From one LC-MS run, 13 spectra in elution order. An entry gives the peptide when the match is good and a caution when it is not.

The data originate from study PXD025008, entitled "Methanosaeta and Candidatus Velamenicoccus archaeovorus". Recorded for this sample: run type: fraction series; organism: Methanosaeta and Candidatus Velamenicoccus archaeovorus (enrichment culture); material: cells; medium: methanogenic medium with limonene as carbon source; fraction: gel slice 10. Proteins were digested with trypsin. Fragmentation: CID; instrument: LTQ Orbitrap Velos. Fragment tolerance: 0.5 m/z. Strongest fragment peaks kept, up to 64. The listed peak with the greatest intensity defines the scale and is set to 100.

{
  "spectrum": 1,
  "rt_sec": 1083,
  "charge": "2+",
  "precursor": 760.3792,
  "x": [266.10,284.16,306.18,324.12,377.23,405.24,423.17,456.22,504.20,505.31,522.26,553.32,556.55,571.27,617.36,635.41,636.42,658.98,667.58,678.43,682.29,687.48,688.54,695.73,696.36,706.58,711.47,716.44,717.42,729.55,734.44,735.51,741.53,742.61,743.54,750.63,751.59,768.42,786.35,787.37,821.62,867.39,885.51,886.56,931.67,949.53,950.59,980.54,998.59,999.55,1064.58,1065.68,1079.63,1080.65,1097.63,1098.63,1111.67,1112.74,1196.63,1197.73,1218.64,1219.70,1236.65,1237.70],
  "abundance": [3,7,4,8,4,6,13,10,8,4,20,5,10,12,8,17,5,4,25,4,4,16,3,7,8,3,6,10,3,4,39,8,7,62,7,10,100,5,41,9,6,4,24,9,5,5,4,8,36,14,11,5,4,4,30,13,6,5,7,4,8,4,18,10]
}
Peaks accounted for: 284.16 = y2 +HK, 456.22 = y4 +GD, 571.27 = y5 +N(deam), 786.35 = y7 +SQ, 885.51 = y8 +V, 998.59 = y9 +L, 1097.63 = y10 +V, 1196.63 = y11 +V, 667.58 = y12++ +H, 324.12 = b3 +EGH, 423.17 = b4 +V, 522.26 = b5 +V, 635.41 = b6 +L, 734.44 = b7 +V, 821.62 = b8 +S, 949.53 = b9 +Q, 1064.58 = b10 +N(deam), 1236.65 = b12 +GD, 266.10 = y2-H2O, 553.32 = y5-H2O, 682.29 = y6-NH3, 768.42 = y7-H2O, 867.39 = y8-H2O, 980.54 = y9-H2O, 1079.63 = y10-H2O, 306.18 = b3-H2O, 405.24 = b4-H2O, 504.20 = b5-H2O, 617.36 = b6-H2O, 716.44 = b7-H2O, 931.67 = b9-H2O, 1218.64 = b12-H2O, 751.59 = precursor-H2O++, 636.42 = b6 iso1, 717.42 = b7-H2O iso1, 735.51 = b7 iso1, 787.37 = y7 iso1, 886.56 = y8 iso1, 950.59 = b9 iso1, 999.55 = y9 iso1, 1065.68 = b10 iso1, 1098.63 = y10 iso1, 1197.73 = y11 iso1, 1237.70 = b12 iso1
ID: EGHVVLVSQN(deam)GDHK (confidence 98%)
Modified residues: deamidation on N10
Error: +0.8 ppm
Explained intensity: 77%
Bond coverage: 10 of 13
Observed mass: 1518.744 Da
Order not fixed by the main ion series: E1-G2, G11-D12, H13-K14

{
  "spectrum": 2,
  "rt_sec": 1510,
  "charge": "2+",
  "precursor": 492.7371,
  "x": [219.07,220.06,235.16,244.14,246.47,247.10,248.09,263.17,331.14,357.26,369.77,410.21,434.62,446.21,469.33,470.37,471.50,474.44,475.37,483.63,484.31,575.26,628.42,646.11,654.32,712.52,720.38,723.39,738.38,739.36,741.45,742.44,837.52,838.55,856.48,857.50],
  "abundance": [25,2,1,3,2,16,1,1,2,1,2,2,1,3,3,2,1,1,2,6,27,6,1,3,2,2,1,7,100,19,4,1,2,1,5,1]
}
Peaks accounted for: 244.14 = y2 +PK, 331.14 = y3 +S, 446.21 = y4 +N(deam), 575.26 = y5 +E, 738.38 = y6 +Y, 369.77 = y6++, 837.52 = y7 +V, 247.10 = b2 +FV, 410.21 = b3 +Y, 654.32 = b5 +EN(deam), 741.45 = b6 +S, 723.39 = b6-H2O, 219.07 = a2, 739.36 = y6 iso1, 742.44 = b6 iso1, 838.55 = y7 iso1
ID: FVYEN(deam)SPK (confidence 99%)
Modified residues: deamidation on N5
Error: -0.4 ppm
Explained intensity: 75%
Bond coverage: 6 of 7
Observed mass: 983.460 Da
Order not fixed by the main ion series: P7-K8

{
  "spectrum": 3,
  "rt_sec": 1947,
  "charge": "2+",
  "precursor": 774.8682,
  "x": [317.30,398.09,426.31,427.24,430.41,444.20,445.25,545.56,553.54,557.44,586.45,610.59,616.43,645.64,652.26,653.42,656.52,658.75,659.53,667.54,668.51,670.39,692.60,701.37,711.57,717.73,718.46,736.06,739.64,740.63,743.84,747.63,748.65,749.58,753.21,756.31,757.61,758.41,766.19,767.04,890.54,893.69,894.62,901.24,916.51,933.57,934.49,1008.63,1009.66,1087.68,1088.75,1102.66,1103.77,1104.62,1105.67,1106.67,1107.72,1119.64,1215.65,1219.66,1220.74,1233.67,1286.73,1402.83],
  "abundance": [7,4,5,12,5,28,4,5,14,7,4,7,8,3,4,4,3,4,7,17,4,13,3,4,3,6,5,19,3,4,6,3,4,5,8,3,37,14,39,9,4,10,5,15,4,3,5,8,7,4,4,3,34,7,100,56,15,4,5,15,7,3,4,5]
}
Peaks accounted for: 317.30 = y3 +AVK, 430.41 = y4 +I, 616.43 = y6 +AD, 893.69 = y8 +NY, 1008.63 = y9 +N(deam), 1105.67 = y10 +P, 553.54 = y10++, 1219.66 = y11 +N, 667.54 = y12++ +N, 444.20 = b4, 933.57 = b8, 1119.64 = b10 +AD, 1402.83 = b13 +IAV, 1087.68 = y10-H2O, 426.31 = b4-H2O, 427.24 = b4-NH3, 916.51 = b8-NH3, 1215.65 = b11-NH3, 766.19 = precursor-H2O++, 445.25 = b4 iso1, 894.62 = y8 iso1, 1106.67 = y10 iso1, 1220.74 = y11 iso1
ID: NTNNPN(deam)NYADIAVK (confidence 70%); else NTNNPNN(deam)YADIAVK (confidence 30%)
The doubt is over which residue is modified.
Observed mass: 1547.722 Da

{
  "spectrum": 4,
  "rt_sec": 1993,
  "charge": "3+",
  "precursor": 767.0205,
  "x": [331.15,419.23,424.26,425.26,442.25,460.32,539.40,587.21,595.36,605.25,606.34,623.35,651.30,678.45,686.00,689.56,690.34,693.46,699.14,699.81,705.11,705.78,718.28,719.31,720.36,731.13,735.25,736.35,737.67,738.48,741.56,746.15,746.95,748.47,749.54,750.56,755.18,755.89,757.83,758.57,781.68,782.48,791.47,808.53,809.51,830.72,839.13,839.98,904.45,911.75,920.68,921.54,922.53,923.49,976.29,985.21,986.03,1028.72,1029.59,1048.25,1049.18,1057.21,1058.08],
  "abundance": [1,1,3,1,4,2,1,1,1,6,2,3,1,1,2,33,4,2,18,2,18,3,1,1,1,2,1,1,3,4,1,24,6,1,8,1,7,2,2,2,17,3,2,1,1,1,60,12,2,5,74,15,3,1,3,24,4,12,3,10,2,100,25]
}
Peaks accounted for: 689.56 = y11++, 746.15 = y12++ +L, 781.68 = y13++ +A, 839.13 = y14++ +N, 920.68 = y15++ +Y, 985.21 = y16++ +E, 1028.72 = y17++ +S, 1057.21 = y18++ +G, 705.11 = y18+++, 623.35 = b6, 1048.25 = y18-H2O++, 699.14 = y18-H2O+++, 442.25 = b5-H2O, 605.25 = b6-H2O, 904.45 = b9-NH3, 606.34 = b6-H2O iso1
ID: SVGSEYNALPN(deam)AEEKQNYER (confidence 35%); else SVGSEYN(deam)ALPNAEEKQNYER (confidence 25%); else SVGSEYNALPNAEEKQN(deam)YER (confidence 20%); else SVGSEYNALPNAEEKQ(deam)NYER (confidence 5%)
The doubt is over which residue is modified.
Observed mass: 2298.040 Da

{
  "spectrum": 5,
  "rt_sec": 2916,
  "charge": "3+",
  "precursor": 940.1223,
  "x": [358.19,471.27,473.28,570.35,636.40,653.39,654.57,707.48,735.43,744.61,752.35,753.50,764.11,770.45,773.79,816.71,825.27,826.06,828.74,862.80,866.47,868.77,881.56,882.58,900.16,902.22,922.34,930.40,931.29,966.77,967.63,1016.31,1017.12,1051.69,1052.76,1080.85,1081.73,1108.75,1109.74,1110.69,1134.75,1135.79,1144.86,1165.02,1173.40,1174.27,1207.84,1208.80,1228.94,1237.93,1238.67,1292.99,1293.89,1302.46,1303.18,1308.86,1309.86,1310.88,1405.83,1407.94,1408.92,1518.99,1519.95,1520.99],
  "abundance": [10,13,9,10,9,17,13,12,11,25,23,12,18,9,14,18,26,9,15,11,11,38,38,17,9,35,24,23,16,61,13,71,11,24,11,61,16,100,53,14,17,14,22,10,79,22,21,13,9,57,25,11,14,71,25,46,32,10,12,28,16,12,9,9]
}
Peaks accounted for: 707.48 = y13++, 764.11 = y14++ +I, 828.74 = y15++ +E, 902.22 = y16++ +F, 966.77 = y17++ +E, 1016.31 = y18++ +V, 1080.85 = y19++ +E, 1144.86 = y20++ +Q, 1173.40 = y21++ +G, 1237.93 = y22++ +E, 1302.46 = y23++ +E, 868.77 = y23+++, 473.28 = b4, 1165.02 = b21++, 471.27 = y4-H2O
ID: TLEEGQEVEFEIEQGPKGEQATNVR picked at isotope +1 (confidence 85%); else TLEEGQEVEFEIEQGPKGEQATN(deam)VR (confidence 10%)
Deamidation and a 13C precursor both add about 1 Da.
Modified residues: none
Explained intensity: 38%
Bond coverage: 12 of 24
Observed mass: 2817.345 Da (M+1 peak)
Order not fixed by the main ion series: T1-L2, E13-A21, T22-R25

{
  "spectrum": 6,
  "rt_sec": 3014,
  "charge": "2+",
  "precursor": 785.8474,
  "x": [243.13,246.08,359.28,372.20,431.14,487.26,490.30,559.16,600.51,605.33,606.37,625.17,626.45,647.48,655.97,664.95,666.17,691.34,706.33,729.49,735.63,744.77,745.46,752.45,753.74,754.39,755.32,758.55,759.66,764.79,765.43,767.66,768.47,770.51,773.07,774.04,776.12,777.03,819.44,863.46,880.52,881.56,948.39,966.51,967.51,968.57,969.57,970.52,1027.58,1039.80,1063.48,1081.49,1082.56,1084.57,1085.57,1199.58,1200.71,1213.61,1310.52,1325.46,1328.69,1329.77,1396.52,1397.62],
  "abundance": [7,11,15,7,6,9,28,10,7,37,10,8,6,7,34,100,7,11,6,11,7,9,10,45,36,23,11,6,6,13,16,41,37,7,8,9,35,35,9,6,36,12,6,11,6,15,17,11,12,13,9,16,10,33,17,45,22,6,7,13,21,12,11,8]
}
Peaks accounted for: 246.08 = y2 +AR, 359.28 = y3 +L, 490.30 = y4 +M, 605.33 = y5 +D, 752.45 = y6 +F, 880.52 = y7 +Q, 1027.58 = y8 +M(ox), 1084.57 = y9 +G, 1199.58 = y10 +N(deam), 600.51 = y10++, 1328.69 = y11 +E, 664.95 = y11++, 729.49 = y12++ +E, 243.13 = b2 +LE, 372.20 = b3 +E, 487.26 = b4 +N(deam), 691.34 = b6 +GM(ox), 819.44 = b7 +Q, 966.51 = b8 +F, 1081.49 = b9 +D, 1325.46 = b11 +ML, 1396.52 = b12 +A, 863.46 = y7-NH3, 1310.52 = y11-H2O, 655.97 = y11-H2O++, 948.39 = b8-H2O, 1063.48 = b9-H2O, 777.03 = precursor-H2O++, 606.37 = y5 iso1, 881.56 = y7 iso1, 967.51 = b8 iso1, 1082.56 = b9 iso1, 1085.57 = y9 iso1, 1200.71 = y10 iso1, 1329.77 = y11 iso1, 1397.62 = b12 iso1
ID: LEEN(deam)GM(ox)QFDMLAR (confidence 99%)
Modified residues: deamidation on N4 and oxidation on M6
Error: -0.1 ppm
Explained intensity: 64%
Bond coverage: 12 of 12
Observed mass: 1569.680 Da
Order not fixed by the main ion series: none

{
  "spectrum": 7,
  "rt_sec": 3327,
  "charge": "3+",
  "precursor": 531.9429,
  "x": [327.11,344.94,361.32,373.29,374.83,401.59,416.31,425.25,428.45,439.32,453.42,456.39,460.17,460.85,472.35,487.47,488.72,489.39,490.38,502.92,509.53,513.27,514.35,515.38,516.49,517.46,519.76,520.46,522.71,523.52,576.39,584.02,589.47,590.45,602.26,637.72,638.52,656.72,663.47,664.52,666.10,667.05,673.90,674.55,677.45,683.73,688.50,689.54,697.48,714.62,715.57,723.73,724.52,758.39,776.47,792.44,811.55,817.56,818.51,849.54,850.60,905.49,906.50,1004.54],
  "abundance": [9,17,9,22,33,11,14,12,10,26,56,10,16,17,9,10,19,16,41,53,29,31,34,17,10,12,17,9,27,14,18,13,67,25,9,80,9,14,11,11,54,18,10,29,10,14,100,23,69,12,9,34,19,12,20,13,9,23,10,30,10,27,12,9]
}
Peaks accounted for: 361.32 = y3 +TLK, 490.38 = y4 +E, 589.47 = y5 +V, 688.50 = y6 +V, 344.94 = y6++, 817.56 = y7 +E, 666.10 = y11++, 723.73 = y12++ +D, 776.47 = b6, 905.49 = b7 +E, 453.42 = b7++, 1004.54 = b8 +V, 502.92 = b8++, 472.35 = y4-H2O, 758.39 = b6-H2O, 590.45 = y5 iso1, 689.54 = y6 iso1, 818.51 = y7 iso1, 906.50 = b7 iso1
ID: FDERDIEVVETLK picked at isotope +1 (confidence 99%)
Modified residues: none
Explained intensity: 42%
Bond coverage: 7 of 12
Observed mass: 1592.807 Da (M+1 peak)
Order not fixed by the main ion series: E3-I6, T11-K13

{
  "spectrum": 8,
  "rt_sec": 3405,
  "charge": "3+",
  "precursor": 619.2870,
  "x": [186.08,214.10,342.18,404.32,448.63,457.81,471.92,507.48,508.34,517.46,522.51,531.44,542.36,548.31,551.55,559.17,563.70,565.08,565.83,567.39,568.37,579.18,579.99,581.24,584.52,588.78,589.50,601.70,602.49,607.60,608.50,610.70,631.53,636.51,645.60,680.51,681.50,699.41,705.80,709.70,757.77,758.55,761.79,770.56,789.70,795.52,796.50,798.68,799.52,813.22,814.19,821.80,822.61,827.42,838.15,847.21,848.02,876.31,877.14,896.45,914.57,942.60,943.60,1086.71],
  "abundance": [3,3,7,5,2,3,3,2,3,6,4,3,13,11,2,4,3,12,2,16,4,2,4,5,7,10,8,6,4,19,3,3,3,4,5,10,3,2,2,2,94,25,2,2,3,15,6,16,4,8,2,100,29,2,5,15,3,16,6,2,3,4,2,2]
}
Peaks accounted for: 404.32 = y4, 567.39 = y5 +Y, 680.51 = y6 +L, 795.52 = y7 +D, 942.60 = y8 +F, 471.92 = y8++, 1086.71 = y10 +GS, 798.68 = y15++, 847.21 = y16++ +P, 565.08 = y16+++, 699.41 = b6, 827.42 = b8 +AG, 914.57 = b9 +S, 457.81 = b9++, 531.44 = b10++ +F, 588.78 = b11++ +D, 645.60 = b12++ +L, 896.45 = b9-H2O, 568.37 = y5 iso1, 681.50 = y6 iso1, 796.50 = y7 iso1, 943.60 = y8 iso1
ID: YPGEHN(deam)AGSFDLYSLGK (confidence 95%)
Modified residues: deamidation on N6
Error: -1.8 ppm
Explained intensity: 25%
Bond coverage: 10 of 16
Observed mass: 1854.839 Da
Order not fixed by the main ion series: G3-N6, S14-K17

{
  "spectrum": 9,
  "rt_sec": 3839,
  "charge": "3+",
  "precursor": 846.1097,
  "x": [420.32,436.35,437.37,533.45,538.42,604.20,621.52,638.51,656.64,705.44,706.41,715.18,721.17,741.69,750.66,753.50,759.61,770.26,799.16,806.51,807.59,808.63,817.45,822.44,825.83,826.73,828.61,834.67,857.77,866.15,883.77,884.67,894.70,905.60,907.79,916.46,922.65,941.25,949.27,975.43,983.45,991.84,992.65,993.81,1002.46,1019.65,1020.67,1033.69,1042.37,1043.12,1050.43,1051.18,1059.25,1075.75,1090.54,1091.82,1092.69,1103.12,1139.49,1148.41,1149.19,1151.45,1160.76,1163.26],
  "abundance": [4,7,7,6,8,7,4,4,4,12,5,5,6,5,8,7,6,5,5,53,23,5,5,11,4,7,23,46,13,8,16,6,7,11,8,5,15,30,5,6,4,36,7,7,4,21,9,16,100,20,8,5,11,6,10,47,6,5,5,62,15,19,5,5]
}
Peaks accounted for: 420.32 = y4, 533.45 = y5 +L, 705.44 = y7 +TA, 806.51 = y8 +T, 905.60 = y9 +V, 1019.65 = y10 +N, 1090.54 = y11 +A, 883.77 = y17++, 941.25 = y18++ +N(deam), 991.84 = y19++ +T, 1042.37 = y20++ +T, 1091.82 = y21++ +V, 1148.41 = y22++ +L, 759.61 = b14++, 866.15 = b16++ +NV, 1059.25 = b20++, 436.35 = b4-H2O, 437.37 = b4-NH3, 538.42 = b5-NH3, 638.51 = b6-H2O, 750.66 = b14-H2O++, 706.41 = y7 iso1, 807.59 = y8 iso1, 1020.67 = y10 iso1
ID: QILVTTN(deam)DKVGEFANVTTALSDAK (confidence 85%)
Modified residues: deamidation on N7
Error: +0.2 ppm
Explained intensity: 59%
Bond coverage: 13 of 23
Observed mass: 2535.307 Da
Order not fixed by the main ion series: Q1-I2, D8-F13, T18-A19, S21-K24

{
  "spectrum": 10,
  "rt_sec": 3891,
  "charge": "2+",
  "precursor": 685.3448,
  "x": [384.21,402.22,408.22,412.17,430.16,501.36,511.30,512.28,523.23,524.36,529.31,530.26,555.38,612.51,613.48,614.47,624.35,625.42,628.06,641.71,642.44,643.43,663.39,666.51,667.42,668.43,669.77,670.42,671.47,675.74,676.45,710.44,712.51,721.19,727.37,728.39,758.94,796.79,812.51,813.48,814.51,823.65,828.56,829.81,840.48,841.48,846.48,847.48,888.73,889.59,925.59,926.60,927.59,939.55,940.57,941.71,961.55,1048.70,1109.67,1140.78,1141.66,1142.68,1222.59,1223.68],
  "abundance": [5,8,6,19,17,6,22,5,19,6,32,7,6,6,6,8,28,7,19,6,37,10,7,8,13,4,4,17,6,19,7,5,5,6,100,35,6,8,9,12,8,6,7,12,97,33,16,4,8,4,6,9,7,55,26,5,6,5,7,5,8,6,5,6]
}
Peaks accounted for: 408.22 = y3 +FNK, 523.23 = y4 +D, 670.42 = y5 +F, 727.37 = y6 +G, 840.48 = y7 +L, 939.55 = y8 +V, 1109.67 = y10 +GL, 555.38 = y10++, 430.16 = b5, 529.31 = b6 +V, 642.44 = b7 +L, 846.48 = b9 +GF, 961.55 = b10 +D, 1222.59 = b12 +FN, 710.44 = y6-NH3, 412.17 = b5-H2O, 511.30 = b6-H2O, 624.35 = b7-H2O, 828.56 = b9-H2O, 402.22 = a5, 675.74 = precursor-H2O++, 512.28 = b6-H2O iso1, 524.36 = y4 iso1, 530.26 = b6 iso1, 625.42 = b7-H2O iso1, 643.43 = b7 iso1, 728.39 = y6 iso1, 841.48 = y7 iso1, 847.48 = b9 iso1, 940.57 = y8 iso1
ID: SGDGLVLGFDFNK picked at isotope +1 (confidence 99%)
Modified residues: none
Explained intensity: 73%
Bond coverage: 8 of 12
Observed mass: 1368.675 Da (M+1 peak)
Order not fixed by the main ion series: S1-D3, G4-L5, F11-N12

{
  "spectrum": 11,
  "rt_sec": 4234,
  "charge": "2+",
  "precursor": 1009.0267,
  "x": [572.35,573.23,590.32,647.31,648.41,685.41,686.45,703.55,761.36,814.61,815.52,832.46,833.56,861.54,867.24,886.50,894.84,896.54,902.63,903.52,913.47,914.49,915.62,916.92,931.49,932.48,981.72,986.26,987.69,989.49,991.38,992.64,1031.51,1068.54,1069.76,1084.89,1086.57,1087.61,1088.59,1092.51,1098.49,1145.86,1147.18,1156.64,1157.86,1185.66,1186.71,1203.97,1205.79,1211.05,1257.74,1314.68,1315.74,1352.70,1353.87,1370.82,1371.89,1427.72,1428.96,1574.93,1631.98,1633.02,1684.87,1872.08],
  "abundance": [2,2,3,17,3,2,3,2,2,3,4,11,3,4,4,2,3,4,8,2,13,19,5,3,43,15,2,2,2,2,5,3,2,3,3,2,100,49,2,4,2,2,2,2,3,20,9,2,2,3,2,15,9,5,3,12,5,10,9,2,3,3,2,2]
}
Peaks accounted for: 647.31 = y5, 861.54 = y7 +TI, 989.49 = y8 +Q, 1086.57 = y9 +P, 1185.66 = y10 +V, 1314.68 = y11 +E, 1631.98 = y14 +GFL, 902.63 = y16++ +AT, 832.46 = b8, 931.49 = b9 +V, 1156.64 = b11 +PQ, 1257.74 = b12 +T, 1370.82 = b13 +I, 1684.87 = b16 +GQE, 1068.54 = y9-H2O, 685.41 = b7-H2O, 686.45 = b7-NH3, 815.52 = b8-NH3, 913.47 = b9-H2O, 914.49 = b9-NH3, 1352.70 = b13-H2O, 1427.72 = y12 or b14, 648.41 = y5 iso1, 833.56 = b8 iso1, 915.62 = b9-NH3 iso1, 932.48 = b9 iso1, 1087.61 = y9 iso1, 1186.71 = y10 iso1, 1315.74 = y11 iso1, 1371.89 = b13 iso1, 1633.02 = y14 iso1
ID: NVATGFLEVPQTIGQEWK (confidence 99%)
Modified residues: none
Error: +3.6 ppm
Explained intensity: 81%
Bond coverage: 10 of 17
Observed mass: 2016.039 Da
Termini: one end was not made by the enzyme
Order not fixed by the main ion series: N1-V2, A3-T4, G5-L7, G14-E16, W17-K18

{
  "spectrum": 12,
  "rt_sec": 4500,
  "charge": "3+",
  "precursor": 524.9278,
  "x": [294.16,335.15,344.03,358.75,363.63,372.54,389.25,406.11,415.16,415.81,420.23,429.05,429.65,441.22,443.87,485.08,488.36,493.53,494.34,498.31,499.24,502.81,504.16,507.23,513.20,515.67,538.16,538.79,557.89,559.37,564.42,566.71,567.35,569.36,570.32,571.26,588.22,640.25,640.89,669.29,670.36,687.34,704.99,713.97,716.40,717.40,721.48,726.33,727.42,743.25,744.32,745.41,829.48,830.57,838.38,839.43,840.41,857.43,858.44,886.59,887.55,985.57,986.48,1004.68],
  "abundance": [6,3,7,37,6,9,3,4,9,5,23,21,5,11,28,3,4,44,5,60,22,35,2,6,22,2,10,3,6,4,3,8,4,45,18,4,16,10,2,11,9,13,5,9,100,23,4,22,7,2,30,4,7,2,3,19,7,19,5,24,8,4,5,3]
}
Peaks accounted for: 294.16 = y2 +FK, 441.22 = y3 +F, 498.31 = y4 +G, 569.36 = y5 +A, 716.40 = y6 +F, 358.75 = y6++, 829.48 = y7 +I, 415.16 = y7++, 886.59 = y8 +G, 443.87 = y8++, 985.57 = y9 +V, 493.53 = y9++, 564.42 = y11++ +AA, 588.22 = b6, 687.34 = b7 +V, 744.32 = b8 +G, 372.54 = b8++, 857.43 = b9 +I, 502.81 = b10++ +F, 538.16 = b11++ +A, 640.25 = b13++ +GF, 713.97 = b14++ +F, 669.29 = b7-H2O, 726.33 = b8-H2O, 839.43 = b9-H2O, 420.23 = b9-H2O++, 986.48 = b10-H2O, 570.32 = y5 iso1, 717.40 = y6 iso1, 727.42 = b8-H2O iso1, 745.41 = b8 iso1, 830.57 = y7 iso1, 858.44 = b9 iso1, 887.55 = y8 iso1
ID: ESNN(deam)AAVGIFAGFFK (confidence 50%); else ESN(deam)NAAVGIFAGFFK (confidence 45%)
The doubt is over which residue is modified.
Observed mass: 1571.762 Da

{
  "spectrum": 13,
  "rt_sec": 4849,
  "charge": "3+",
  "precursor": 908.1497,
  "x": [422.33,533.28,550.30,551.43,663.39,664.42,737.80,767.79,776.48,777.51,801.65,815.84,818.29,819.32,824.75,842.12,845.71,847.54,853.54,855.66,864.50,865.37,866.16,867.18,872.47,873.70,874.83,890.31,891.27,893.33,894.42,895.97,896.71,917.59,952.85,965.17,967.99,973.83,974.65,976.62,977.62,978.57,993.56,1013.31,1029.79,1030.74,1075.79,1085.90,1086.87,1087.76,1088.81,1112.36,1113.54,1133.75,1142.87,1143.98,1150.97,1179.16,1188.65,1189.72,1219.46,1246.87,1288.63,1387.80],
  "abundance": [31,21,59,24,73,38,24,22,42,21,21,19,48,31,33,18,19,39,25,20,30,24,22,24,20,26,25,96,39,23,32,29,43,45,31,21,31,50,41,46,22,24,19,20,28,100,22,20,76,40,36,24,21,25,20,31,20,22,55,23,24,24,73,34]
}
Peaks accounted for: -
ID: not identified
Observed mass: 2721.427 Da